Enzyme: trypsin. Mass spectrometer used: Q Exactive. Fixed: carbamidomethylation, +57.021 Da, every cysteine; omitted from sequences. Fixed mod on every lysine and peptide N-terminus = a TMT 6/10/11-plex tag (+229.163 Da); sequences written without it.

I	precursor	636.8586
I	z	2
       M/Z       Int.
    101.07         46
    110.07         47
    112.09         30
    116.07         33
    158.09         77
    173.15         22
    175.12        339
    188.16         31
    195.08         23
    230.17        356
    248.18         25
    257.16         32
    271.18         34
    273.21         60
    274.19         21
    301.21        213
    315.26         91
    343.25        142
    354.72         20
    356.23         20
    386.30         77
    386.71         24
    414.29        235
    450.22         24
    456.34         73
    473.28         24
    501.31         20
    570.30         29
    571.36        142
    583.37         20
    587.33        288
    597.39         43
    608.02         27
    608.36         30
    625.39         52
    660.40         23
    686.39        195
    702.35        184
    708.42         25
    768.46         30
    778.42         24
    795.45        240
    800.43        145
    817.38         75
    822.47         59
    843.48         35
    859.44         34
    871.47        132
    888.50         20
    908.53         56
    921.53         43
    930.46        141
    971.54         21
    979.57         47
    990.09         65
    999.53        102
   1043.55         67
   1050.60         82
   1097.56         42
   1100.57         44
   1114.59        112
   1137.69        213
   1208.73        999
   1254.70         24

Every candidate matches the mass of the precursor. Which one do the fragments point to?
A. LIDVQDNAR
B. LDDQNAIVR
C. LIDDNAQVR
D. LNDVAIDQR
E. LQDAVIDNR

Option C: LIDDNAQVR. b and y ions matched to peaks: 7 for A, 5 for B, 14 for C, 3 for D and 3 for E.

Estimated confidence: 99%
Identified fragments: 101.07 [Imm-Q]; 112.09 [Imm-R-NH3]; 158.09 [y(1)-NH3]; 175.12 [y(1)]; 230.17 [cleaved tag]; 257.16 [y(2)-NH3]; 274.19 [y(2)]; 315.26 [a(1)]; 343.25 [b(1)]; 456.34 [b(2)]; 473.28 [y(4)]; 570.30 [y(5)-NH3]; 571.36 [b(3)]; 587.33 [y(5)]; 686.39 [b(4)]; 702.35 [y(6)]; 800.43 [b(5)]; 817.38 [y(7)]; 843.48 [a(6)]; 871.47 [b(6)]; 930.46 [y(8)]; 971.54 [a(7)]; 999.53 [b(7)]